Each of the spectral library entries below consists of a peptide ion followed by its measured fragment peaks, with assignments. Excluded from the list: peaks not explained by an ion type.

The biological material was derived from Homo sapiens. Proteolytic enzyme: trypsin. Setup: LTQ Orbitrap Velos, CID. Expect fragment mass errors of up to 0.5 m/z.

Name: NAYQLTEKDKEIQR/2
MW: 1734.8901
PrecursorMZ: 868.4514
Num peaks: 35
349.18 145 b3
416.21 203 y3
460.24 64 b4-17
545.29 206 y4
546.21 87 y4 iso1
590.35 94 b5
656.32 60 y5-17
673.37 999 y5
674.29 417 y5 iso1
776.18 493 y12^2
788.37 471 y6
789.47 224 y6 iso1
811.69 288 y13^2
820.47 119 b7
916.58 435 y7
917.53 201 y7 iso1
1027.54 91 y8-18
1045.54 380 y8
1046.59 278 y8 iso1
1063.54 286 b9
1064.52 171 b9 iso1
1146.61 704 y9
1147.65 414 y9 iso1
1191.68 85 b10
1241.77 66 y10-18
1259.77 288 y10
1260.77 235 y10 iso1
1302.71 88 b11-18
1320.66 107 b11
1321.77 66 b11 iso1
1370.73 94 y11-17
1371.75 64 y11-17 iso1
1387.82 106 y11
1433.78 68 b12
1561.72 65 b13
Assignment confidence: secure